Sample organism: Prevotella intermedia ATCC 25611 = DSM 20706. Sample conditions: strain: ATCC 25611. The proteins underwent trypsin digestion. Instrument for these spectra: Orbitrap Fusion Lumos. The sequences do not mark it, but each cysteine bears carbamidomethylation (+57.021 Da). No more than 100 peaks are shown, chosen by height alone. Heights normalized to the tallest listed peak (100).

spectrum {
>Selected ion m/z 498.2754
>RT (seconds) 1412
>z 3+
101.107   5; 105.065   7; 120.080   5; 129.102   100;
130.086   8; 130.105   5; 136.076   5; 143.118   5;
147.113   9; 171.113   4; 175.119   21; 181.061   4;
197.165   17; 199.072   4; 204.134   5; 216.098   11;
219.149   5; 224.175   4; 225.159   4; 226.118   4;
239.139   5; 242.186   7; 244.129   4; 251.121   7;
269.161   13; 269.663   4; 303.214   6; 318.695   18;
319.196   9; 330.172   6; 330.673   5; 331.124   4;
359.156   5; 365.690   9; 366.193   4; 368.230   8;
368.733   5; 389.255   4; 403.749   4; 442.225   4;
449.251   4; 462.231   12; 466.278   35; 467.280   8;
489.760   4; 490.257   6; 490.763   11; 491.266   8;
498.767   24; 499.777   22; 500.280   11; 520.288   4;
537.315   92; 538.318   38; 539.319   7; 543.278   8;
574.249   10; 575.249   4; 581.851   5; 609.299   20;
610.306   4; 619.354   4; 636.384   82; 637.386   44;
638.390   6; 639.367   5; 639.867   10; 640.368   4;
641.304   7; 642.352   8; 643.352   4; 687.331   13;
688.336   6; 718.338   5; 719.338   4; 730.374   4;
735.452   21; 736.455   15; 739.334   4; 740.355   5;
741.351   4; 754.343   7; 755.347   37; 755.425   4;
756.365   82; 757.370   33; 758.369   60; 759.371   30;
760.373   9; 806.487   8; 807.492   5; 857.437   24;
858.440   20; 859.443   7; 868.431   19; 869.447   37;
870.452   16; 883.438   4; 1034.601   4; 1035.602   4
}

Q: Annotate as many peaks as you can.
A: [(175.119, "y1 +R"), (303.214, "y2 +K"), (466.278, "y3 +Y"), (537.315, "y4 +A"), (269.161, "y4^2"), (636.384, "y5 +V"), (318.695, "y5^2"), (735.452, "y6 +V"), (368.230, "y6^2"), (806.487, "y7 +A"), (403.749, "y7^2"), (1034.601, "y9 +DL"), (581.851, "y10^2 +K"), (639.367, "y11^2 +D"), (216.098, "b2 +SQ"), (331.124, "b3 +D"), (574.249, "b5 +KD"), (687.331, "b6 +L"), (758.369, "b7 +A"), (857.437, "b8 +V"), (449.251, "y3-NH3"), (520.288, "y4-NH3"), (619.354, "y5-NH3"), (199.072, "b2-NH3"), (740.355, "b7-H2O"), (730.374, "a7"), (143.118, "internal AV-CO"), (171.113, "internal AV"), (244.129, "internal DK"), (359.156, "internal DKD"), (101.107, "immonium K"), (136.076, "immonium Y"), (269.663, "y4^2 isotope"), (319.196, "y5^2 isotope"), (368.733, "y6^2 isotope"), (467.280, "y3 isotope"), (538.318, "y4 isotope"), (539.319, "y4 2nd isotope"), (575.249, "b5 isotope"), (637.386, "y5 isotope"), (638.390, "y5 2nd isotope"), (688.336, "b6 isotope"), (736.455, "y6 isotope"), (759.371, "b7 isotope"), (760.373, "b7 2nd isotope"), (807.492, "y7 isotope"), (858.440, "b8 isotope"), (859.443, "b8 2nd isotope"), (1035.602, "y9 isotope")]

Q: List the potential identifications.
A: SQDKDLAVVAYKR, confident, 99%

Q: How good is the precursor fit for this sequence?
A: The computed m/z is 498.2755; the error is therefore -0.1 ppm.

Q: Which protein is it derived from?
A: Elongation factor Ts (tsf, A0AAD1BI84), residues 320 to 332.

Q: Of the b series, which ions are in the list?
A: b2, b3, b5, b6, b7 and b8.

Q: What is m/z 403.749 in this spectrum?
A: The annotation at m/z 403.749 is y7^2, which stands for the last 7 residues (AVVAYKR), charge 2+.